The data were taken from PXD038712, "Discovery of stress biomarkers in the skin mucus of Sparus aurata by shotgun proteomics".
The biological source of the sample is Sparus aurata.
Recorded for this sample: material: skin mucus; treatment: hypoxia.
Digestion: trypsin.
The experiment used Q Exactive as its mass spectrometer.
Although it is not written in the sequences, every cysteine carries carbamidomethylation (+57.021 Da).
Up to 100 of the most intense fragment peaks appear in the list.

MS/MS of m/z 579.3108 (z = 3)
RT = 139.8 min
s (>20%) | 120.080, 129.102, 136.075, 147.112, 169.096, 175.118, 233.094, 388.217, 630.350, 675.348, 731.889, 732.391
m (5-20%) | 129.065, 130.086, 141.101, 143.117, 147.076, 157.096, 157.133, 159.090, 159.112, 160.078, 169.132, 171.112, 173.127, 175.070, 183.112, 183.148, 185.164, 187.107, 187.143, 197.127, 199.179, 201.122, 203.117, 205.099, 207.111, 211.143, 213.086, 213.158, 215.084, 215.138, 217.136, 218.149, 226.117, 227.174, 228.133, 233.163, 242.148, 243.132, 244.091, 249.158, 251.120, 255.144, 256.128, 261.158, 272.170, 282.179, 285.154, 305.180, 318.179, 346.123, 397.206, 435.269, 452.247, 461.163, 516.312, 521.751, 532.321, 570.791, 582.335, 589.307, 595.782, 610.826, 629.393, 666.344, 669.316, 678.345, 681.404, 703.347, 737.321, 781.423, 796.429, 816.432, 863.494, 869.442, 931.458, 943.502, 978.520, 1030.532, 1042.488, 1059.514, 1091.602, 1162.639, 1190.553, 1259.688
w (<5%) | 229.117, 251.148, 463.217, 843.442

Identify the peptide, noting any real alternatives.
MTMIPAIDSFLKPGSK, probability 99%

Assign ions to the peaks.
y1 at 147.112, y4 at 388.217, y5 at 516.312, y6 at 629.393, y8 at 863.494, y9 at 978.520, y10 at 1091.602, y11 at 1162.639, y12 at 1259.688, y12++ at 630.350, b2 at 233.094, y1-H2O at 129.102, y1-NH3 at 130.086, b2-H2O at 215.084, b3-H2O at 346.123, a2 at 205.099, int(IPA) at 282.179, int(PAID) at 397.206, int(IDSF) at 463.217, Imm-F at 120.080

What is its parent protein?
Glutathione S-transferase (LOC115596412, A0A671YM61), residues 258 to 273.